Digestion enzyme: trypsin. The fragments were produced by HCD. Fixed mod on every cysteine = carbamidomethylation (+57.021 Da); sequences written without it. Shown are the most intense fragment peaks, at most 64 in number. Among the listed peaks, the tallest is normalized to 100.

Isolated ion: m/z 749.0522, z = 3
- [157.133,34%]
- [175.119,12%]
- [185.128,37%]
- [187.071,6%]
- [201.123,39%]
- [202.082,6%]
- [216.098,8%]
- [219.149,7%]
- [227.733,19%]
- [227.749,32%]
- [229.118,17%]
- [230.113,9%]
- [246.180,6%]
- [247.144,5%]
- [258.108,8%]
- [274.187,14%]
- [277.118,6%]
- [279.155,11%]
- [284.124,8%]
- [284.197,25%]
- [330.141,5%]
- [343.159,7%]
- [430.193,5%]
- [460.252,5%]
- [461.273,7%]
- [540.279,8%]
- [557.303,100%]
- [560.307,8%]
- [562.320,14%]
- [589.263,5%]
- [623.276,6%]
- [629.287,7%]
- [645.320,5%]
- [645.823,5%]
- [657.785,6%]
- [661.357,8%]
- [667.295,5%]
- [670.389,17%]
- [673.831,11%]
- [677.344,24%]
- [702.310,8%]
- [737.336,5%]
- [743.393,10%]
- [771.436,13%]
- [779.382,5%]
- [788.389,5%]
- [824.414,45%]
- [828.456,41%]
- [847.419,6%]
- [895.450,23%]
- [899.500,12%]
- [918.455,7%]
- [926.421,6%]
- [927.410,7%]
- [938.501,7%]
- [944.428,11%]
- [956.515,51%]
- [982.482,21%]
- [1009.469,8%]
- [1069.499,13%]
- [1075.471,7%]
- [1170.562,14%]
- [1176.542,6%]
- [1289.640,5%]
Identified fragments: a2 157.133, y1 175.119, b2 185.128, GE internal 187.071, SN internal 202.082, AGS internal 216.098, VF-CO internal 219.149, AGT internal 230.113, VF internal 247.144, GEA internal 258.108, y2 274.187, FE internal 277.118, y5++ 279.155, PGE internal 284.124, b3 284.197, AGSN internal 330.141, y4 460.252, y5-NH3 540.279, y5 557.303, b5 560.307, b6 661.357, y6 670.389, y7 771.436, y8 828.456, b8 847.419, y9 899.500, b9 918.455, y10-H2O 938.501, y10 956.515, b12 1176.542, b13 1289.640
Best candidate: AIVFETGEAGSNLGAGTLPGEVR
Match confidence: confident, 99%
Precursor error: -1.7 ppm | Share of listed intensity explained: 55% | Cleavages seen: 16 of 22
Probably mixed in: DLNSQADSLMTSSAFDTSQVK (3+), giving b2 229.118, y2 246.180, b3 343.159, b4 430.193, y4 461.273, y5 562.320, b6 629.287, y6 677.344, y7 824.414, y8 895.450, b9 944.428, y9 982.482, b10 1075.471, y11 1170.562